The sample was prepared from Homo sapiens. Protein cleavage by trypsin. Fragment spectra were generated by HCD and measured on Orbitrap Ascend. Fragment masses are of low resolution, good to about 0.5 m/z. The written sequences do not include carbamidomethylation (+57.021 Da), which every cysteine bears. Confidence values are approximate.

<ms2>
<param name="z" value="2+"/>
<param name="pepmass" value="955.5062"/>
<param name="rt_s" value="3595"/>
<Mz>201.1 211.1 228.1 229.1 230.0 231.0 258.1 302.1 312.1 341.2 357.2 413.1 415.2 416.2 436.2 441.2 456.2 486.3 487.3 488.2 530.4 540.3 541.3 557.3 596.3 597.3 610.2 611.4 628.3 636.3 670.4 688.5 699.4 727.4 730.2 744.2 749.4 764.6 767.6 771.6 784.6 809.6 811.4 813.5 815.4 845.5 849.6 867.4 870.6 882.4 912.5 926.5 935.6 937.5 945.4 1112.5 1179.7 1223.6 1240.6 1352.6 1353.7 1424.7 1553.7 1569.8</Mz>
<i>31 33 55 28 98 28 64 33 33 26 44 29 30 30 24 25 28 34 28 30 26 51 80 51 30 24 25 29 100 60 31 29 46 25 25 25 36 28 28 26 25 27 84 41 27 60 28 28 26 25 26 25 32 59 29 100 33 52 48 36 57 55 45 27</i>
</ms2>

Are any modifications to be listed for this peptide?
The answer is yes: a heavy SILAC label on K17.

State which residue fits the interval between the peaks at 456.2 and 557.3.
Observed 101.1, residue mass 101.0, matched to threonine (T).

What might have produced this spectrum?
VQLDTIQGELNAPTQFK(+8.01)
Est. probability: 99%

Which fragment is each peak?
{"1112.5": "y10", "628.3": "y5", "1353.7": "y12", "228.1": "b2", "540.3": "b5-NH3", "557.3": "b5", "1240.6": "y11", "699.4": "y6", "813.5": "y7", "302.1": "y2", "211.1": "b2-NH3", "670.4": "b6", "413.1": "y3-NH3", "456.2": "b4", "1569.8": "y14", "341.2": "b3", "610.2": "y5-H2O", "926.5": "y8"}

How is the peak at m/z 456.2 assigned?
It is b4 at m/z 456.2: the first 4 residues (VQLD), charge 1+.

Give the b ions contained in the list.
b2, b3, b4, b5 and b6.